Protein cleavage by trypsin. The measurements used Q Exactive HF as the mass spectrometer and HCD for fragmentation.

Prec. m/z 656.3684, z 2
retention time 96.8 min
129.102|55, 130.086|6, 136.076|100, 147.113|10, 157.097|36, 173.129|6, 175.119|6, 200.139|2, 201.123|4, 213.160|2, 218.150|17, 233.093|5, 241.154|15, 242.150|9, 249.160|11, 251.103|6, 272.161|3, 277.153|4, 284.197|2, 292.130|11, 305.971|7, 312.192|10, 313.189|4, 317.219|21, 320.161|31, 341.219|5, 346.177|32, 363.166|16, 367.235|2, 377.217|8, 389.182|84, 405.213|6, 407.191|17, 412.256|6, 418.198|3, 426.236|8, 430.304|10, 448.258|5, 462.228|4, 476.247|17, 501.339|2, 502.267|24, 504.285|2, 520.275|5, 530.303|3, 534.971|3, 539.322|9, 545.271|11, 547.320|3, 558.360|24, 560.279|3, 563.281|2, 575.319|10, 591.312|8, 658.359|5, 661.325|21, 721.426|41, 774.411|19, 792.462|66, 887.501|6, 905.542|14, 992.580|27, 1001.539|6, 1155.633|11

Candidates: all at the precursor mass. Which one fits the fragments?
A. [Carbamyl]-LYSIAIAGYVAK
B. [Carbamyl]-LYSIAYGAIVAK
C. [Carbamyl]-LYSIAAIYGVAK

Answer: B, [Carbamyl]-LYSIAYGAIVAK. How many b and y ions does each candidate match? 13 for A, 16 for B and 13 for C.

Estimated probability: 0.90
Matched peaks:
a1: 129.10
y1-NH3: 130.09
imm. Y: 136.08
y1: 147.11
b1: 157.10
y2-H2O: 200.14
y2-NH3: 201.12
internal IV: 213.16
y2: 218.15
internal YS-H2O: 233.09
internal GAI: 242.15
internal YS: 251.10
internal SIA: 272.16
internal AIV: 284.20
internal AYG: 292.13
y3: 317.22
b2: 320.16
internal GAIV: 341.22
internal AYGA: 363.17
b3-H2O: 389.18
internal IAYG: 405.21
b3: 407.19
y4: 430.30
y5: 501.34
b4-H2O: 502.27
b4: 520.28
y6: 558.36
b5: 591.31
y7: 721.43
y8: 792.46
y9: 905.54
y10: 992.58
y11: 1155.63